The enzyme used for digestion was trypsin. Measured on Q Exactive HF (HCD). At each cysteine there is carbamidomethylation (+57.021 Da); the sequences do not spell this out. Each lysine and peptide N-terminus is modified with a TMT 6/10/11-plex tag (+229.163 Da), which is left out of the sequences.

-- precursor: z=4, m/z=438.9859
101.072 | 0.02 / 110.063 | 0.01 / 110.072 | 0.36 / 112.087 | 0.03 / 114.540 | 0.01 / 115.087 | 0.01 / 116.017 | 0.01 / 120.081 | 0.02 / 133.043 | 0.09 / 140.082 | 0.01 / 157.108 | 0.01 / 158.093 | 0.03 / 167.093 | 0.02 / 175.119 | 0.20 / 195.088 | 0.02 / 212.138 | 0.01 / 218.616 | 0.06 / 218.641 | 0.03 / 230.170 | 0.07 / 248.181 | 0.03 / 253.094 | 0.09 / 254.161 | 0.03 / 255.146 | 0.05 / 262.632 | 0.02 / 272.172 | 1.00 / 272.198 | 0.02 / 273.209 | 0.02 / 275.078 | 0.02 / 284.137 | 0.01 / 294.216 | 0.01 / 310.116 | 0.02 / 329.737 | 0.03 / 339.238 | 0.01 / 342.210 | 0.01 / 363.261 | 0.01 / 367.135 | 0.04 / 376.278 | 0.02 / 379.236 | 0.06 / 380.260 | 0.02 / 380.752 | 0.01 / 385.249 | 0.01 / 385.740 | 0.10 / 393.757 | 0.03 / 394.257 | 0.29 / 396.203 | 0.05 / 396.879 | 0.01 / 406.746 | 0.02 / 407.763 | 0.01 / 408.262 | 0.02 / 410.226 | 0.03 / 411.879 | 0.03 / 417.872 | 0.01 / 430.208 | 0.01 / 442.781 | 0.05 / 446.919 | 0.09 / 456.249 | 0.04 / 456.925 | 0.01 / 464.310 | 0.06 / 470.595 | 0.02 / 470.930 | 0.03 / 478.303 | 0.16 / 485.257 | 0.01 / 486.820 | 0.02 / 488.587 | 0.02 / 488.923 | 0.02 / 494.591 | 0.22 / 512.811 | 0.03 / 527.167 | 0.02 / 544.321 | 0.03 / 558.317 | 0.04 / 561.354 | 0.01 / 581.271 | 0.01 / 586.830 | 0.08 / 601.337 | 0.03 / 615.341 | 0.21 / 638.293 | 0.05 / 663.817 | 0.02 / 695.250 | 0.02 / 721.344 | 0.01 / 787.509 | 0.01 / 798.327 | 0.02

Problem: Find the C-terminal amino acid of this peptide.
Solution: R = arginine.

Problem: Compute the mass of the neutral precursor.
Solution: Computed: 1751.914 Da. Method: (m/z − 1.00728) × 4.

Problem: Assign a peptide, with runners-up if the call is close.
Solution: KAEPACGGHDPR
Estimated probability: 99%
Not ruled out: none

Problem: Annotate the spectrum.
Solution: 175.119 is y1+, 272.172 is y2+, 262.632 is y4++, 638.293 is y6+, 798.327 is y7+, 294.216 is b1++, 329.737 is b2++, 787.509 is b3+, 394.257 is b3++, 442.781 is b4++, 478.303 is b5++, 558.317 is b6++, 586.830 is b7++, 615.341 is b8++, 456.249 is b9+++, 494.591 is b10+++, 157.108 is y1-H2O+, 158.093 is y1-NH3+, 254.161 is y2-H2O+, 255.146 is y2-NH3+, 385.249 is b3-H2O++, 385.740 is b3-NH3++, 167.093 is int(GH-CO), 195.088 is int(GH), 253.094 is int(HD), 310.116 is int(GHD), 367.135 is int(GGHD), 110.072 is immonium H, 112.087 is immonium R-NH3, 133.043 is immonium C(cam), 230.170 is whole tag